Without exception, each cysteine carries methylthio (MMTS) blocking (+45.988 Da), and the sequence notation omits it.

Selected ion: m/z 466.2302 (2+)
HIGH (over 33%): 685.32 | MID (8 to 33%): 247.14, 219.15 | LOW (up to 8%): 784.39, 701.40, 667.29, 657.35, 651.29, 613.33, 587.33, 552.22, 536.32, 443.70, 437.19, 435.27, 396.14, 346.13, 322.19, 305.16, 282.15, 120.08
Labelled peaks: 322.19: y2, 435.27: y3, 536.32: y4, 685.32: y5, 784.39: y6, 247.14: b2, 396.14: b3, 305.16: y2-17, 667.29: y5-18, 219.15: a2, 120.08: F immonium
Possible identities:
1) FVCTLFR: confident, 99%
Chemical formula: C43H66N10O9S2; Intensity explained: 90%; Cleavages seen: 5 of 6; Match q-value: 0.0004; Observed mass: 930.446 Da; Stretches of unproven order: F6-R7

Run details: The sample was obtained from Trypanosoma brucei. Recorded for this sample: genotype: PIH1D1 RNAi knockdown. Cleaved with trypsin. Instrument for these spectra: TripleTOF 5600.